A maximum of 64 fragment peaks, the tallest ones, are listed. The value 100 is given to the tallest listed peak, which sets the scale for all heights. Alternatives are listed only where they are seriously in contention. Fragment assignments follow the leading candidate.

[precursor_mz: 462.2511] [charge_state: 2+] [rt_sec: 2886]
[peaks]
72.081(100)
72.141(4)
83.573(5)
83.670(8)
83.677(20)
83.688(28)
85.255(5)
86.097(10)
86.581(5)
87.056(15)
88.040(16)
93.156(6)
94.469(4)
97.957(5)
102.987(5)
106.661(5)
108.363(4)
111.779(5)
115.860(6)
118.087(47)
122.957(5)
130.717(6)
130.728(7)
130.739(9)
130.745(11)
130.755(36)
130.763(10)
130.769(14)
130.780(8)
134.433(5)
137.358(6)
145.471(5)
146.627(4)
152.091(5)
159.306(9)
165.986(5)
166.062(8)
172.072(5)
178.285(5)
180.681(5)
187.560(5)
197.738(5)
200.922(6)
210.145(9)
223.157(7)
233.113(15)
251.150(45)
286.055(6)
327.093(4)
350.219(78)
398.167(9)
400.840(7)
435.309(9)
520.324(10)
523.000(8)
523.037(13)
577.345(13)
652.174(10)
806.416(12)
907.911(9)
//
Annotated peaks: 118.09 (y1), 233.11 (y2), 251.15 (b2), 350.22 (b3), 520.32 (b5), 577.35 (b6), 806.42 (b8), 223.16 (a2), 172.07 (internal-GN), 72.08 (Imm-V), 86.10 (Imm-L/I), 87.06 (Imm-N), 88.04 (Imm-D)
Interpretation: IHVIGGNDV
Confidence: 0.99
Other candidates: none in contention
Formula: C40H66N12O13 | Precursor error: +0.5 ppm | Cleavages seen: 6 of 8 | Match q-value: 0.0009 | Protein: Protein mono-ADP-ribosyltransferase PARP14 (PARP14, Q460N5) | Species: Homo sapiens | Precursor neutral mass: 922.488 Da | Residues the ladder does not order: I1-H2, I4-G5

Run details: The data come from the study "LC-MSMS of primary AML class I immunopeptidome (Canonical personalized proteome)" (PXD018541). Source species: Homo sapiens. Experimental condition: material: leukemic blasts; clinical group: acute myeloid leukemia; extract: MHC class I peptides. These peptides were analyzed without prior protease digestion. Instrument: Q Exactive HF.